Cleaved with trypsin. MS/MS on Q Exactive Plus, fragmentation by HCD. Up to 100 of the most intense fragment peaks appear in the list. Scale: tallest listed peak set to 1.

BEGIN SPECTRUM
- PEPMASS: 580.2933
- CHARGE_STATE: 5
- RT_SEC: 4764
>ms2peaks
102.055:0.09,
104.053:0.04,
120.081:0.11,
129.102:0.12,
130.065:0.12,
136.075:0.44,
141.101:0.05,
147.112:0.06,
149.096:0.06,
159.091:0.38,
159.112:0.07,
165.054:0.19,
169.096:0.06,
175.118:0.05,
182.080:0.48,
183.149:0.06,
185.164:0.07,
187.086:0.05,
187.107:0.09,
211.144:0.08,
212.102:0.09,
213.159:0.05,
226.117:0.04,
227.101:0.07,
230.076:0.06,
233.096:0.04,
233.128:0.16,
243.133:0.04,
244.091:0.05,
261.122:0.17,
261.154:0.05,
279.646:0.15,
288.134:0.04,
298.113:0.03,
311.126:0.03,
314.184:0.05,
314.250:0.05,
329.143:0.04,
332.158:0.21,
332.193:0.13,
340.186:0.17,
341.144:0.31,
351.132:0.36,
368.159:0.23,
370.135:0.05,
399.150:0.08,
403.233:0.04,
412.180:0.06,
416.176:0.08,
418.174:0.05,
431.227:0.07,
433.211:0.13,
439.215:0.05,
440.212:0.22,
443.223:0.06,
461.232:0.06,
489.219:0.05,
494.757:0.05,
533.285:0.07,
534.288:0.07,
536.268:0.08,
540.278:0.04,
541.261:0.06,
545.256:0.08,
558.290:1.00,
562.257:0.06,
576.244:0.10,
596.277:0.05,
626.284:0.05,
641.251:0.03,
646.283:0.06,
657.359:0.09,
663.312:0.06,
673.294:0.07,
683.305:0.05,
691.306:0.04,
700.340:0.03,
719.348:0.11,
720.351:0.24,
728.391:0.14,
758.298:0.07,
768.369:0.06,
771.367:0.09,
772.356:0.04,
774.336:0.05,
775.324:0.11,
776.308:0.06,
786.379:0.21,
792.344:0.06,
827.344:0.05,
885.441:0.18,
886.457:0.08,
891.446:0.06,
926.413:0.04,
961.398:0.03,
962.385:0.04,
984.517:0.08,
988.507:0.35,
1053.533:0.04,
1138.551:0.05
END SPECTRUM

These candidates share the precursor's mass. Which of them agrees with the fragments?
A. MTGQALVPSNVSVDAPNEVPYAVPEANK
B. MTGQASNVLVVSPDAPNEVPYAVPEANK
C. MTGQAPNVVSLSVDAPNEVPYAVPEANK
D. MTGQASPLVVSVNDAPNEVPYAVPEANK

D

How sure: secure
Matched peaks:
| m/z | ion |
|---|---|
| 102.055 | imm(E) |
| 104.053 | imm(M) |
| 129.102 | y1-H2O |
| 136.075 | imm(Y) |
| 147.112 | y1 |
| 233.096 | b2 |
| 261.154 | y2 |
| 279.646 | y5 2+ |
| 329.143 | VND internal |
| 332.158 | PYA internal |
| 332.193 | y3 |
| 341.144 | PNE internal |
| 412.180 | APNE internal |
| 416.176 | SVND internal |
| 418.174 | b4 |
| 431.227 | VPYA internal |
| 440.212 | PNEV internal |
| 443.223 | y4-H2O |
| 461.232 | y4 |
| 489.219 | b5 |
| 494.757 | y9 2+ |
| 540.278 | y5-H2O |
| 541.261 | y5-NH3 |
| 558.290 | y5 |
| 576.244 | b6 |
| 657.359 | y6 |
| 673.294 | b7 |
| 728.391 | y7 |
| 768.369 | b8-H2O |
| 786.379 | b8 |
| 885.441 | b9 |
| 891.446 | y8 |
| 984.517 | b10 |
| 988.507 | y9 |
| 1053.533 | b11-H2O |